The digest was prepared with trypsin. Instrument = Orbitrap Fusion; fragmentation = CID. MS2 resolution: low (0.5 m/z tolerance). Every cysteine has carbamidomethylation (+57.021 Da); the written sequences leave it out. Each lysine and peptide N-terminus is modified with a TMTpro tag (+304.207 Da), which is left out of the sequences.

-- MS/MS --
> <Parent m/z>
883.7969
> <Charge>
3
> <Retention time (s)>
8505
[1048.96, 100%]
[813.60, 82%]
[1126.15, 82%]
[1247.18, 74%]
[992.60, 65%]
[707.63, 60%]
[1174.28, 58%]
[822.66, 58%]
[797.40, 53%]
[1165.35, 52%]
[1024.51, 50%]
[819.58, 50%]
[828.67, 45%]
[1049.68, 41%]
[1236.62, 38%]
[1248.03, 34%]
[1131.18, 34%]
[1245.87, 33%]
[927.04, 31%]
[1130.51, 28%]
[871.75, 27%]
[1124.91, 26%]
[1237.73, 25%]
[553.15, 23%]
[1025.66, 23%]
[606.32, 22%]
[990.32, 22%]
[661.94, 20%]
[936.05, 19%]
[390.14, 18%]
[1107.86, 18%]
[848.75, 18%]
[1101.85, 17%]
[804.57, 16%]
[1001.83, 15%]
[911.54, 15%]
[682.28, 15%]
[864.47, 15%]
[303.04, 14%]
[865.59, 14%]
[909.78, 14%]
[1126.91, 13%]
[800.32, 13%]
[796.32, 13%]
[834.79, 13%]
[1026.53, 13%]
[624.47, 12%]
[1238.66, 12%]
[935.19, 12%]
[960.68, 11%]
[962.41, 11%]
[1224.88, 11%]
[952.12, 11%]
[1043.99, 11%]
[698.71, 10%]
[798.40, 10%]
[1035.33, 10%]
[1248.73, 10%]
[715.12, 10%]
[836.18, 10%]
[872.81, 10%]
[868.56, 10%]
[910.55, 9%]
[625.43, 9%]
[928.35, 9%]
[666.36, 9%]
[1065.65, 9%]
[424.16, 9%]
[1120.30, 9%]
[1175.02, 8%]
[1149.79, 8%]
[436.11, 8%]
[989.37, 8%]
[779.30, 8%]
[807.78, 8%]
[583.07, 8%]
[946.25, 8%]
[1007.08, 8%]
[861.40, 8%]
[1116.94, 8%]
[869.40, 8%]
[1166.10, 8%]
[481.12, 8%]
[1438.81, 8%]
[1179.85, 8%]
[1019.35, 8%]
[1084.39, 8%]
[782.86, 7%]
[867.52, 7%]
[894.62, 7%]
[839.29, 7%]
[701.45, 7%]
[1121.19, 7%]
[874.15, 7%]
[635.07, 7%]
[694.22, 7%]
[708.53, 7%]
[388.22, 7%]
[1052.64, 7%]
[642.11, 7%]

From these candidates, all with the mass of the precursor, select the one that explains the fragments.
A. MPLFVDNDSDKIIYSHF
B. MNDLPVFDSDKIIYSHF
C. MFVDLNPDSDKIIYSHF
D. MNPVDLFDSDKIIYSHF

C (MFVDLNPDSDKIIYSHF).

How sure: high, 99%
Fragment assignments: {"303.04": "y2", "390.14": "y3", "436.11": "b1", "553.15": "y4", "606.32": "y7^2", "666.36": "y5", "682.28": "b3", "707.63": "y9^2", "779.30": "y6", "797.40": "b4", "798.40": "b4+i", "813.60": "y11^2", "861.40": "y12-18^2", "927.04": "y13^2", "936.05": "b11^2", "992.60": "b12^2", "1024.51": "b6", "1025.66": "b6+i", "1048.96": "b13^2", "1107.86": "y16^2", "1130.51": "b14^2", "1165.35": "b15-18^2", "1174.28": "b15^2", "1236.62": "b8", "1237.73": "b8+i", "1438.81": "b10"}